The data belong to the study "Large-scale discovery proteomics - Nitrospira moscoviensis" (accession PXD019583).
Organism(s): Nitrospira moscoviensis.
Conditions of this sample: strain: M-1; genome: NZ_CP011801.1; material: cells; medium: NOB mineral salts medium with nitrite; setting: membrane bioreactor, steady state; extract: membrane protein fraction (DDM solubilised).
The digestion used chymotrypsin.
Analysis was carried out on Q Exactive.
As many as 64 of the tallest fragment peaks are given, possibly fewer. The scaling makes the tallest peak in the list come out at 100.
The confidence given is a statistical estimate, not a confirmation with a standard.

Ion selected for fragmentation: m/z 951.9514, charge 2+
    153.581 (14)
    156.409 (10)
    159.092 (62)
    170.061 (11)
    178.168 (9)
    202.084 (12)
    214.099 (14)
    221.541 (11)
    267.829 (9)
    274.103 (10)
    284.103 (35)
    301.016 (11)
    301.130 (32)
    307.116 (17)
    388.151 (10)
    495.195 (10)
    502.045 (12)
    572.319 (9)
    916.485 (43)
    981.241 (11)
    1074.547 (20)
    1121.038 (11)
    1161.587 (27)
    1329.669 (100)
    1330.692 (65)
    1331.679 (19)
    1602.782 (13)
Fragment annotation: 916.485 = y9, 1074.547 = y11 +GT, 1161.587 = y12 +S, 1329.669 = y14 +PA, 1602.782 = y17 +SGE, 301.130 = b2 +WN, 284.103 = b2-NH3, 202.084 = int NS, 274.103 = int SGE, 159.092 = immonium W
Peptide: WNSGEPASGTPAGRSSTQL
Posterior probability: 0.90
Modified residues: none; Calculated monoisotopic mass: 1901.8868 Da; Precursor mass error: +0.8 ppm; Bond coverage: 5 of 18; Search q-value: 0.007; Protein's organism: Nitrospira moscoviensis; Precursor neutral mass: 1901.888 Da; Order not shown by the fragments: W1-N2, S3-E5, P6-A7, G9-T10, P11-L19